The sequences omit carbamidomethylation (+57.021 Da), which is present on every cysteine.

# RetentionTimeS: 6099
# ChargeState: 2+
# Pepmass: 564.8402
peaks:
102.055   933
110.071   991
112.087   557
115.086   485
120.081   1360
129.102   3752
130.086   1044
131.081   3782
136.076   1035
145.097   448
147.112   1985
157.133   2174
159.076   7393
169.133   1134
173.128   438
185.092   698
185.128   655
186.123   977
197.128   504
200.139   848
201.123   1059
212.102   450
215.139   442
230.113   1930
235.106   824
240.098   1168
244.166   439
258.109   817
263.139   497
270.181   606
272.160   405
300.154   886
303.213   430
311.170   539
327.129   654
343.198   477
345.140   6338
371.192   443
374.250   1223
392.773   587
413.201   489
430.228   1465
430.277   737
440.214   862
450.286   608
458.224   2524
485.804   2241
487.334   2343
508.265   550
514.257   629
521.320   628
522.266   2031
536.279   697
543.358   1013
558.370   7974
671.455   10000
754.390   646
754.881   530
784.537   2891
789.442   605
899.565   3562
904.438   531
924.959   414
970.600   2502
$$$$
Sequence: SAADIIALARK [confident, 99%]
Chemical formula: C49H89N15O15
Theoretical neutral mass: 1127.6663 Da
Precursor error: -0.4 ppm
Share of listed intensity explained: 74%
Protein's organism: Homo sapiens
Precursor neutral mass: 1127.666 Da
What each peak is: 671.455 -> y6 | 558.370 -> y5 | 159.076 -> b2 | 345.140 -> b4 | 131.081 -> a2 | 129.102 -> y1-H2O | 899.565 -> y8 | 784.537 -> y7 | 458.224 -> b5 | 970.600 -> y9 | 487.334 -> y4 | 485.804 -> y9++ | 157.133 -> int(IA-CO) | 147.112 -> y1 | 230.113 -> b3 | 430.228 -> a5 | 374.250 -> y3 | 130.086 -> y1-NH3 | 300.154 -> int(ADI) | 440.214 -> b5-H2O | 258.109 -> int(AAD) | 185.128 -> int(IA) | 327.129 -> b4-H2O | 521.320 -> y10++ | 450.286 -> y8++ | 392.773 -> y7++ | 112.087 -> immonium R-NH3 | 212.102 -> b3-H2O | 371.192 -> int(AADI) | 303.213 -> y2

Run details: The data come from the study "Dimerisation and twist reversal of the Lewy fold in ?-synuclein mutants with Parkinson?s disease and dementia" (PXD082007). Taxon: Homo sapiens. Sample conditions: material: brain; extract: sarkosyl-insoluble fraction; method: label-free LC-MS/MS, Q Exactive Plus. The digesting enzyme was trypsin. Peptide fragmentation: HCD.